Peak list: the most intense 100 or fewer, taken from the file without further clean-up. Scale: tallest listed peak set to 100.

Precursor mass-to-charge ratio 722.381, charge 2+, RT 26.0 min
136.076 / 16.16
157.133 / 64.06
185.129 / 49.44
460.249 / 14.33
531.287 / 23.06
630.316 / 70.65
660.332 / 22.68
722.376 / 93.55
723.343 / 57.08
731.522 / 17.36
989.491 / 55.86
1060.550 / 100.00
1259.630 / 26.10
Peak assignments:
460.249,y4
531.287,y5
660.332,y6
989.491,y8
1060.550,y9
1259.630,y11
630.316,y11^2+
185.129,b2
157.133,a2
722.376,precursor^2+
Call: AIAQASK(+114.04)EAGVER
Certainty: 0.99
Lower-ranked matches: -
Chemical formula: C59H102N20O22
Intensity explained: 85%
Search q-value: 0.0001
Protein's organism: Mus musculus
Measured neutral mass: 1442.747 Da

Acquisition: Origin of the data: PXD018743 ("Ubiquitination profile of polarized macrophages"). The sample was obtained from Mus musculus. Experimental condition: material: macrophages; treatment: lipopolysaccharide; extract: K-ε-GG ubiquitin remnant peptide enrichment. Digestion protease: trypsin. Tandem mass spectra were obtained on Q Exactive by means of HCD fragmentation.